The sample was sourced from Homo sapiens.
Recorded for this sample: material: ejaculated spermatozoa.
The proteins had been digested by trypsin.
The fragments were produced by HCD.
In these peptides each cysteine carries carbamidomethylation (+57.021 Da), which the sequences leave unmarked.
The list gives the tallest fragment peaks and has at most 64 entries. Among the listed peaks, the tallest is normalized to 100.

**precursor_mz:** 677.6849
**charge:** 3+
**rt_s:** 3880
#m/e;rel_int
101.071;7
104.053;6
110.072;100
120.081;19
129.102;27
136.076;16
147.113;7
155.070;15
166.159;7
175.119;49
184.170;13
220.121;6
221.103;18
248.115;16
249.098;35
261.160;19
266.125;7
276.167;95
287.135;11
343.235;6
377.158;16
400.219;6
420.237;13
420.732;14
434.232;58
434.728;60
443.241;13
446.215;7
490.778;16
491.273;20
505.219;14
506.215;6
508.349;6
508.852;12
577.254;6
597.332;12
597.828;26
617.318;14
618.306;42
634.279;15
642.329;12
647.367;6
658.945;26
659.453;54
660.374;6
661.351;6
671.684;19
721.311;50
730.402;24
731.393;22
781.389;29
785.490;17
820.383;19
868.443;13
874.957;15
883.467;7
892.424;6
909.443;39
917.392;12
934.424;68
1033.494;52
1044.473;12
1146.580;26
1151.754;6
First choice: QHQQILHLVNVSNEDTR
Estimated confidence: 99%
Competing matches: none
Molecular formula: C85H139N29O29
Calculated mass: 2030.0293 Da
Precursor mass error: +1.7 ppm
Taxon: Homo sapiens
Fragment assignments: 101.071 [a1]; 110.072 [H immonium]; 175.119 [y1]; 248.115 [b2-H2O]; 249.098 [b2-NH3]; 266.125 [b2]; 276.167 [y2]; 377.158 [b3-NH3]; 400.219 [internal VNVS]; 434.232 [b7-H2O++]; 434.728 [b7-NH3++]; 443.241 [b7++]; 490.778 [b8-H2O++]; 491.273 [b8-NH3++]; 505.219 [b4-NH3]; 597.332 [b10-H2O++]; 597.828 [b10-NH3++]; 617.318 [b5-H2O]; 618.306 [b5-NH3]; 634.279 [y5]; 642.329 [y11++]; 671.684 [precursor-H2O+++]; 721.311 [y6]; 730.402 [b6-H2O]; 731.393 [b6-NH3]; 820.383 [y7]; 868.443 [b7-NH3]; 874.957 [y15-NH3++]; 883.467 [y15++]; 917.392 [y8-NH3]; 934.424 [y8]; 1033.494 [y9]; 1146.580 [y10]